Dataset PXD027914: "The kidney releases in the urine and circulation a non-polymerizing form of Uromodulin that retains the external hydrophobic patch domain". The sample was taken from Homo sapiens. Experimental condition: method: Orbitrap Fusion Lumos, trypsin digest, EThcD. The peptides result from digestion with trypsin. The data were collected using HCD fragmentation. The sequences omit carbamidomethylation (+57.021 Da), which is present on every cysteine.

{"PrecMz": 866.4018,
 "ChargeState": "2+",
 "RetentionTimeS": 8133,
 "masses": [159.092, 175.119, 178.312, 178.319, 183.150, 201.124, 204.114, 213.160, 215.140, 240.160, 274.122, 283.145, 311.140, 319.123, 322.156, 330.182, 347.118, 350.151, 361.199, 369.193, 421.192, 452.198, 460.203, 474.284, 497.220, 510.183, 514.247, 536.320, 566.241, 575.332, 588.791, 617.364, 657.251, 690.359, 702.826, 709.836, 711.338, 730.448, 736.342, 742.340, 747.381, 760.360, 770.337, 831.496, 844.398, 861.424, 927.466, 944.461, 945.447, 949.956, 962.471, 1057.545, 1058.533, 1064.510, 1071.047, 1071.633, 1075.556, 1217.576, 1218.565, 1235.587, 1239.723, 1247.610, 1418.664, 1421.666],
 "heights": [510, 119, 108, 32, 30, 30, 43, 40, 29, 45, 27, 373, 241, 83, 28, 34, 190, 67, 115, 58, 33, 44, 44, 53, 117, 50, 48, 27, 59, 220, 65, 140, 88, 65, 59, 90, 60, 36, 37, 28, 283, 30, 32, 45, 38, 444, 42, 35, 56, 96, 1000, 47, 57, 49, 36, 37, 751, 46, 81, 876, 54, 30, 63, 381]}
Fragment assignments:
| m/z | ion |
|---|---|
| 175.119 | y1 |
| 361.199 | y2 |
| 474.284 | y3 |
| 575.332 | y4 |
| 690.359 | y5 |
| 747.381 | y6 |
| 861.424 | y7 |
| 962.471 | y8 |
| 1075.556 | y9 |
| 1235.587 | y10 |
| 1421.666 | y11 |
| 711.338 | y11 2+ |
| 311.140 | b2 |
| 497.220 | b3 |
| 657.251 | b4 |
| 770.337 | b5 |
| 844.398 | y7-NH3 |
| 944.461 | y8-H2O |
| 945.447 | y8-NH3 |
| 1057.545 | y9-H2O |
| 1058.533 | y9-NH3 |
| 1217.576 | y10-H2O |
| 1218.565 | y10-NH3 |
| 702.826 | y11-NH3 2+ |
| 283.145 | a2 |
| 742.340 | a5 |
| 215.140 | int LT |
| 274.122 | int CL |
| 319.123 | int WC-CO |
| 322.156 | int YW-CO |
| 347.118 | int WC |
| 350.151 | int YW |
| 460.203 | int WCL |
| 510.183 | int YWC |
| 159.092 | W immonium |
Rank 1: FYWCLTNGDTLWR (very high, 99%)
PTMs: only the fixed ones | Elemental formula: C81H110N20O21S | Backbone bonds with an ion: 11 of 12 | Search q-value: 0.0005 | Source protein: Polymeric immunoglobulin receptor (PIGR, P01833) | Protein's organism: Homo sapiens | Measured neutral mass: 1730.789 Da | Cleavage: one end was not made by the enzyme | Order not fixed by the main ion series: F1-Y2